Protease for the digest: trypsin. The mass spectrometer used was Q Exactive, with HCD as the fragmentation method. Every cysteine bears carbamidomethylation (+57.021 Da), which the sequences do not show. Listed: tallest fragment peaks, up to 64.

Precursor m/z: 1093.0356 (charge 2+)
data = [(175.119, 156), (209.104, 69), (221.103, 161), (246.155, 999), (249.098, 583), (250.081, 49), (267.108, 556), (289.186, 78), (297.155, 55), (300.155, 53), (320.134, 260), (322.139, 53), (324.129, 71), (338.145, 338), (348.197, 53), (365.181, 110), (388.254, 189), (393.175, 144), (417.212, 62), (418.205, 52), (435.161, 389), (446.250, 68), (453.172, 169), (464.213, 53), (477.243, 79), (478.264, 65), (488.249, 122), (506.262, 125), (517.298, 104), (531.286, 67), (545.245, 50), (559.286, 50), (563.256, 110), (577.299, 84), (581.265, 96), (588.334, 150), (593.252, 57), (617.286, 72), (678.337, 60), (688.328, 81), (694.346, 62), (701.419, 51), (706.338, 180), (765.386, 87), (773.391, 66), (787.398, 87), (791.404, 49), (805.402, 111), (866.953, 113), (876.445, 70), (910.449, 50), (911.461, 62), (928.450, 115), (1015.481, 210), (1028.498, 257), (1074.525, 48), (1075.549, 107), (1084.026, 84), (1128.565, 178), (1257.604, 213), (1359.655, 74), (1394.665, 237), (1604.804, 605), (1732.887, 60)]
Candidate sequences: {"EHADKPIHEISYAYLGDAR": "99%"}
Mods: none
Chemical formula: C97H145N27O31
Monoisotopic mass: 2184.0600 Da
Mass error: -1.5 ppm
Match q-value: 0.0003
Stretches of unproven order: E1-H2, P6-I7, H8-E9, S11-Y12, G16-D17
Fragment annotation:
y1 175.119
internal-HA 209.104
y2 246.155
b2-H2O 249.098
b2 267.108
b3-H2O 320.134
internal-SYA 322.139
internal-HAD 324.129
b3 338.145
y4 418.205
b4-H2O 435.161
b4 453.172
internal-PIHE 477.243
y5 531.286
b5-H2O 563.256
b5 581.265
y6 694.346
y7 765.386
b7-H2O 773.391
b7 791.404
y15++ 866.953
b8-H2O 910.449
y9 1015.481
parent-H2O++ 1084.026
y10 1128.565
y12 1394.665
y14 1604.804
y15 1732.887